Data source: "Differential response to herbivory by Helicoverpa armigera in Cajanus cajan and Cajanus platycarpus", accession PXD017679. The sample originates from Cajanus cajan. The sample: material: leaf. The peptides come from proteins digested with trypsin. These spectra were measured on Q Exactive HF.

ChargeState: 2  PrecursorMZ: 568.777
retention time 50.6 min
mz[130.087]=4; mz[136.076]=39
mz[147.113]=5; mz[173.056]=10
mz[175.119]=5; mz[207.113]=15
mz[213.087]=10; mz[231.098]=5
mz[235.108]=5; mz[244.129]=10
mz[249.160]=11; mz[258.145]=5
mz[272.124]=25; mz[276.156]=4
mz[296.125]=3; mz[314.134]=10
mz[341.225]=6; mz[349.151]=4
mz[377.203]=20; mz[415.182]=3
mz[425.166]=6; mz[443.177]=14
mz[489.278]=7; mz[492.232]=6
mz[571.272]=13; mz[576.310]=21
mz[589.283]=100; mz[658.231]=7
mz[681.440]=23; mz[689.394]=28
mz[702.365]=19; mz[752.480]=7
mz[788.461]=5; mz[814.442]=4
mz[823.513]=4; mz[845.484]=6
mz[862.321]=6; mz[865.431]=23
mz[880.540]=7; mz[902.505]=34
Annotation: 147.11 y1 +K, 276.16 y2 +E, 377.20 y3 +T, 492.23 y4 +D, 589.28 y5 +P, 702.37 y6 +I, 865.43 y7 +Y, 173.06 b2 +DG, 272.12 b3 +V, 130.09 y1-NH3, 258.15 y2-H2O, 571.27 y5-H2O, 244.13 a3, 213.09 internal-PD, 231.10 internal-TE, 296.13 internal-PDT-H2O, 314.13 internal-PDT, 443.18 internal-PDTE, 136.08 immonium Y
Peptide call: DGVYIPDTEK (confidence 99%)
Modified residues: none; Formula: C50H77N11O19; Backbone bonds with an ion: 8 of 9; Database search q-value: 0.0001; Observed mass: 1135.539 Da
Likely interfering peptide: AYGGVLSGSAVR (2+, m/z 568.81): 175.12 y1, 235.11 b2, 349.15 b4, 489.28 y5, 576.31 y6, 689.39 y7, 788.46 y8, 845.48 y9, 902.51 y10